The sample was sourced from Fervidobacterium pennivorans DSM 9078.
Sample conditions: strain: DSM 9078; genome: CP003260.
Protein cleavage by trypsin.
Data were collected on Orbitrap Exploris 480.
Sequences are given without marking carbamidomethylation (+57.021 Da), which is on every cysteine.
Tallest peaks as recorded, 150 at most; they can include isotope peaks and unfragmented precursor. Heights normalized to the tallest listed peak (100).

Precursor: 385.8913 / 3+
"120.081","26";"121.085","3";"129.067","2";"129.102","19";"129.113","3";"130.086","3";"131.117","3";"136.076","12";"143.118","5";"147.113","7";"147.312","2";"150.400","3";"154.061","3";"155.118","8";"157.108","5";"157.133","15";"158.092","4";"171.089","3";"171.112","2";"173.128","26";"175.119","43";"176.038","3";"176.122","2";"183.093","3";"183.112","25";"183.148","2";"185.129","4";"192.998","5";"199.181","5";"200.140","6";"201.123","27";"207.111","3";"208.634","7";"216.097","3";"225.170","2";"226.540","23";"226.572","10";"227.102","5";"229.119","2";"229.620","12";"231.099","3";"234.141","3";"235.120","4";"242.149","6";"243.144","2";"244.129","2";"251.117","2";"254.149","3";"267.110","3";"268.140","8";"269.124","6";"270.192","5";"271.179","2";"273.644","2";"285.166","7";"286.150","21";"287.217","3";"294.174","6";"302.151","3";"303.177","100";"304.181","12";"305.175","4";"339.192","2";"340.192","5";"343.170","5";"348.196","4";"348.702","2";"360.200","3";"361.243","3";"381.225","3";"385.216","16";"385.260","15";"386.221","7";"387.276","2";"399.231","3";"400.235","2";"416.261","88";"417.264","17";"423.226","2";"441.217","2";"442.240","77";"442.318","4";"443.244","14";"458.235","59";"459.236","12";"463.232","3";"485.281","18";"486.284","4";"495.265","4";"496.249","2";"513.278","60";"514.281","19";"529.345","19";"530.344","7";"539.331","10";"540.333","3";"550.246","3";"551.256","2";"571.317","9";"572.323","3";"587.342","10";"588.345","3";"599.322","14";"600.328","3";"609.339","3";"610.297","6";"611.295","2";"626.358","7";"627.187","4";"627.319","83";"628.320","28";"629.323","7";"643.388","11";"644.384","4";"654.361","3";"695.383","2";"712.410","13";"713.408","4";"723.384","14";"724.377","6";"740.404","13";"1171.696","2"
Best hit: RIDGANLLQR
Match probability: 0.99
Modified residues: none
Monoisotopic mass: 1154.6520 Da
Share of listed intensity explained: 60%
Cleavages seen: 7 of 9
Protein: Carbohydrate ABC transporter membrane protein 1, CUT1 family (Ferpe_0505, H9UAV0)
Position in protein: 194-203
Precursor neutral mass: 1154.652 Da
Cleavage: one end was not made by the enzyme
Peak identities: 129.067 [int(GA)]; 129.113 [a1]; 157.108 [y1-H2O]; 158.092 [y1-NH3]; 175.119 [y1]; 176.122 [y1 isotope]; 201.123 [int(ID-CO)]; 208.634 [y3^2]; 229.119 [int(ID)]; 242.149 [int(LQ)]; 270.192 [b2]; 285.166 [y2-H2O]; 286.150 [y2-NH3]; 303.177 [y2]; 304.181 [y2 isotope]; 399.231 [y3-NH3]; 416.261 [y3]; 417.264 [y3 isotope]; 442.240 [b4]; 443.244 [b4 isotope]; 485.281 [a5]; 486.284 [a5 isotope]; 495.265 [b5-H2O]; 496.249 [b5-NH3]; 513.278 [b5]; 514.281 [b5 isotope]; 529.345 [y4]; 530.344 [y4 isotope]; 599.322 [a6]; 600.328 [a6 isotope]; 610.297 [b6-NH3]; 626.358 [y5-NH3]; 627.319 [b6]; 628.320 [b6 isotope]; 629.323 [b6 2nd isotope]; 643.388 [y5]; 712.410 [a7]; 713.408 [a7 isotope]; 723.384 [b7-NH3]; 740.404 [b7]